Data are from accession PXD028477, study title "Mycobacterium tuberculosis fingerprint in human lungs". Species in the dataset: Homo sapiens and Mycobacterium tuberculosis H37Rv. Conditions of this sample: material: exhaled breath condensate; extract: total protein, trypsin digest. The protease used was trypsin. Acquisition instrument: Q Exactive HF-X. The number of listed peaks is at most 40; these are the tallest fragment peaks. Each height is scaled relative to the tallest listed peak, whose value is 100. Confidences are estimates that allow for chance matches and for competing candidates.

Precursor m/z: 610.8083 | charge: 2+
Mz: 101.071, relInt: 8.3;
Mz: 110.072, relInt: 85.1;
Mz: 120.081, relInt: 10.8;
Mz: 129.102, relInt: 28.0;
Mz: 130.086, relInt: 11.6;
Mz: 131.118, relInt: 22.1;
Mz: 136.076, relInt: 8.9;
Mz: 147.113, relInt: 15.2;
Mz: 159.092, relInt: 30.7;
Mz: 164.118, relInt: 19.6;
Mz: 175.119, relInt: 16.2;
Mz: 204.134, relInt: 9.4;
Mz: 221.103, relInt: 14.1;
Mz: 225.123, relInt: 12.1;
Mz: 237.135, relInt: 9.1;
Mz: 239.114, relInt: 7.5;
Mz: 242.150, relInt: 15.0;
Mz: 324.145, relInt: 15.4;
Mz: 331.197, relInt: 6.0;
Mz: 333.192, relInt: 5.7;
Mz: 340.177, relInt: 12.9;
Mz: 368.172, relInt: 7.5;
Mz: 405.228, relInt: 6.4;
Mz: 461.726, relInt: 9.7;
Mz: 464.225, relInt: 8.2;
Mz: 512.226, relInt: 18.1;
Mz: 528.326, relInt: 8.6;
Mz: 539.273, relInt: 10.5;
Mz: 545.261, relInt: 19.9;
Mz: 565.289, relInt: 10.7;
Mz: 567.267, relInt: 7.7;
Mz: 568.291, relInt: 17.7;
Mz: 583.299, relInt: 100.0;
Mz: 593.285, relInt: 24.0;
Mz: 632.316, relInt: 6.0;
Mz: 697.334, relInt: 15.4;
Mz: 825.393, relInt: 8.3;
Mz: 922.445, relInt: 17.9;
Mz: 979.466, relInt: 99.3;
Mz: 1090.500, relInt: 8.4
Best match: IQGPQEYMVR - very high
Mods: none
Formula: C53H85N15O16S
Intensity explained: 34%
Bonds covered: 7 of 9
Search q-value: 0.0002
Species: Homo sapiens
Order taken from the database: I1-Q2, M8-V9
Fragment assignments: 175.119 y1, 405.228 y3, 568.291 y4, 697.334 y5, 825.393 y6, 922.445 y7, 461.726 y7 2+, 979.466 y8, 242.150 b2, 1090.500 y9-NH3, 545.261 y9-H2O 2+, 225.123 b2-NH3, 101.071 imm Q, 136.076 imm Y